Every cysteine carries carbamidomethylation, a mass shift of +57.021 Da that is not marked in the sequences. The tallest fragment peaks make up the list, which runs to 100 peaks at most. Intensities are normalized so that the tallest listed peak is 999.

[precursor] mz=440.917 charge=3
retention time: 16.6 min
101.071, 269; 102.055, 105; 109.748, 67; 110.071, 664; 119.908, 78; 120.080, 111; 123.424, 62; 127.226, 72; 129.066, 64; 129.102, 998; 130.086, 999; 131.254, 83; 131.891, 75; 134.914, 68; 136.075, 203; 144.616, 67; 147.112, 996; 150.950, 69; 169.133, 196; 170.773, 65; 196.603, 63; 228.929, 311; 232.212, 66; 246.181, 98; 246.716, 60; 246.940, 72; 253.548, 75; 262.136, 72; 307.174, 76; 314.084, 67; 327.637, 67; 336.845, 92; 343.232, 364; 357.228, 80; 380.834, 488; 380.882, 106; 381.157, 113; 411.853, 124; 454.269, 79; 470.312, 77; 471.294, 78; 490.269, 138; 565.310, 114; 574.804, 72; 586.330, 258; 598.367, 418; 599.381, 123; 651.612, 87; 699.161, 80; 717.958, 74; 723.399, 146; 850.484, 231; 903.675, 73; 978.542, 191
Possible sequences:
1. LSRIQHDQPVK: fairly high
Formula: C57H97N19O17
Share of listed intensity explained: 54%
Backbone bonds with an ion: 8 of 10
Peaks accounted for:
130.09,y1-NH3
129.10,y1-H2O
147.11,y1
110.07,immonium H
598.37,b5
343.23,y3
101.07,immonium Q
586.33,y5
246.18,y2
357.23,b3
454.27,y4-NH3
471.29,y4
470.31,b4

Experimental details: Sample from Homo sapiens. Proteins were cut into peptides with trypsin. Fragmentation = HCD.